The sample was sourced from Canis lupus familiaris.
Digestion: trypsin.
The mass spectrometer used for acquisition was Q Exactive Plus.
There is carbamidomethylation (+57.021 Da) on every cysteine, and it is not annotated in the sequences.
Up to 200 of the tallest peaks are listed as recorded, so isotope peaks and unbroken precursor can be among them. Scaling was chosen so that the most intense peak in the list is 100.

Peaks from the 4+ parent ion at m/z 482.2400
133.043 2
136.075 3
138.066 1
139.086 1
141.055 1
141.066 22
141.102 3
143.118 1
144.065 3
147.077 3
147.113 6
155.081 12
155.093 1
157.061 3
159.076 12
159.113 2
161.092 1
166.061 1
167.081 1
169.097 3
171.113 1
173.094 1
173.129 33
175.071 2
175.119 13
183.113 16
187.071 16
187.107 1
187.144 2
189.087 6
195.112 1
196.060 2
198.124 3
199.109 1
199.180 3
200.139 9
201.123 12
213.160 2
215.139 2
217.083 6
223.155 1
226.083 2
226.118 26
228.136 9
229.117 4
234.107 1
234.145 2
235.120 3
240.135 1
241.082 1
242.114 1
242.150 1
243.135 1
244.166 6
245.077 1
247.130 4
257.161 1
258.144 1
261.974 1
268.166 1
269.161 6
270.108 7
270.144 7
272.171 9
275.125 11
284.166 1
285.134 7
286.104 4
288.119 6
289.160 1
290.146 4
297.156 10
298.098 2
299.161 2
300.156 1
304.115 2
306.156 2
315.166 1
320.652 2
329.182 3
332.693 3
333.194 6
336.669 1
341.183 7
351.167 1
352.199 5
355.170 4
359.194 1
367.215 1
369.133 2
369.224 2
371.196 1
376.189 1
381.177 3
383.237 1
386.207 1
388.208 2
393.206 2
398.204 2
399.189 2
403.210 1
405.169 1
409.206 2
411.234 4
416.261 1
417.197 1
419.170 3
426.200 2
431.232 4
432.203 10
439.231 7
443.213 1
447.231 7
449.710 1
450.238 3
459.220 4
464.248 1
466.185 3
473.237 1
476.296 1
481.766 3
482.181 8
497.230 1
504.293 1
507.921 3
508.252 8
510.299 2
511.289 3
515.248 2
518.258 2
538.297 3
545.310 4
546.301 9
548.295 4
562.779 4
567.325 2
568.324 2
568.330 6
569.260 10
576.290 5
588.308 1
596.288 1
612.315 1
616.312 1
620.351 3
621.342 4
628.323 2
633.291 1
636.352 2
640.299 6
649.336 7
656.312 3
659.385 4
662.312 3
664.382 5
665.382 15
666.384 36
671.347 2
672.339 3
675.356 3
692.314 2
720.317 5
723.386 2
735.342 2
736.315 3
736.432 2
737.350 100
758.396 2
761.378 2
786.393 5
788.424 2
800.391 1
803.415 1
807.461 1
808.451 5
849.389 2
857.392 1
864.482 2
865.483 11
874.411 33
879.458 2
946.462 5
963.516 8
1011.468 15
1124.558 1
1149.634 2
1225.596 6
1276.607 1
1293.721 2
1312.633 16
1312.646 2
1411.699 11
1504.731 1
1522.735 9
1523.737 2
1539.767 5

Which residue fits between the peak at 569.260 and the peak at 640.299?
The match is alanine (A): gap 71.039, residue mass 71.037.

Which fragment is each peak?
133.043 is imm(C(cam)), 159.076 is a2, 175.119 is y1, 187.071 is b2, 270.108 is b3-H2O, 272.171 is y2, 285.134 is y4++, 288.119 is b3, 297.156 is int. QVS-H2O, 306.156 is int. HPA, 315.166 is int. QVS, 320.652 is y5++, 329.182 is int. TVQ, 352.199 is int. TLH, 369.133 is int. AHC, 388.208 is int. LHH, 409.206 is y10+++, 432.203 is y3, 439.231 is int. STLH, 443.213 is int. HHPA, 466.185 is int. PAHC, 497.230 is b5-H2O, 515.248 is b5, 518.258 is b10-NH3++, 562.779 is y9++, 569.260 is y4, 640.299 is y5, 720.317 is y6-NH3, 737.350 is y6, 761.378 is y13-H2O++, 874.411 is y7, 1011.468 is y8, 1124.558 is y9, 1225.596 is y10, 1312.633 is y11, 1411.699 is y12, 1522.735 is y13-NH3, 1523.737 is y13-NH3 iso1, 1539.767 is y13

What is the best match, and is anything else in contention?
ADTVQVSTLHHPAHCPR
Estimated probability: 0.99
Probably mixed in: SSELVSANR, 2+, precursor 481.75. Ions: 175.071 is b2, 289.160 is y2, 304.115 is b3, 417.197 is b4, 447.231 is y4, 546.301 is y5, 659.385 is y6, 788.424 is y7